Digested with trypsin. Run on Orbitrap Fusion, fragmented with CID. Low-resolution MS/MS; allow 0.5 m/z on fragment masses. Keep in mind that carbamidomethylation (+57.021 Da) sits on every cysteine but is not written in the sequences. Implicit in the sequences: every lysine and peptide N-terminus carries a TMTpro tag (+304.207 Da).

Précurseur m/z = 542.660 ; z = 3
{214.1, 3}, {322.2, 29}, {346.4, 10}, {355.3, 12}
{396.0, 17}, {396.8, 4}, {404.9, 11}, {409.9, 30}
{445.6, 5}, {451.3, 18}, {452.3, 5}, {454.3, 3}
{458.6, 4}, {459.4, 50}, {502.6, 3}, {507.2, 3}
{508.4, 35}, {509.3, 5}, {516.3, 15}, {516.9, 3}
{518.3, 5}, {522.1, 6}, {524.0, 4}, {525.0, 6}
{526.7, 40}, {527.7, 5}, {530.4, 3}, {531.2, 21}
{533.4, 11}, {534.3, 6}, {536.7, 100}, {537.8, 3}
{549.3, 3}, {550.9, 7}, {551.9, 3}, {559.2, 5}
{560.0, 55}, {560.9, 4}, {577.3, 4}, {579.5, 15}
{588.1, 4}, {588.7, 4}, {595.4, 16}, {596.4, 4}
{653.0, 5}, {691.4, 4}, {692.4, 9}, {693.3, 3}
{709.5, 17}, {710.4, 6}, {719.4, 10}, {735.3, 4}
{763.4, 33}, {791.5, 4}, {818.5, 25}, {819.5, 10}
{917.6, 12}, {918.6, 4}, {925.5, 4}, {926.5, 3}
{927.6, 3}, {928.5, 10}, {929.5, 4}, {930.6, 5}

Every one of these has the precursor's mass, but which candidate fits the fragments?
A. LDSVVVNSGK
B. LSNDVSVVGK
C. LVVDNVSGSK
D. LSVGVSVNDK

Selected: A, LDSVVVNSGK.

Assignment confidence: high
Identified fragments:
- 355.3: y4++
- 396.0: y5-H2O++
- 404.9: y5++
- 409.9: b5++
- 451.3: y1+
- 452.3: y1+ isotope
- 454.3: y6++
- 459.4: b6++
- 508.4: y2+
- 509.3: y2+ isotope
- 516.3: b7++
- 533.4: b2+
- 536.7: parent-H2O+++
- 560.0: b8++
- 579.5: b9-H2O++
- 595.4: y3+
- 596.4: y3+ isotope
- 692.4: y4-NH3+
- 693.3: y4-NH3+ isotope
- 709.5: y4+
- 710.4: y4+ isotope
- 719.4: b4+
- 791.5: y5-NH3+
- 818.5: b5+
- 819.5: b5+ isotope
- 917.6: b6+
- 918.6: b6+ isotope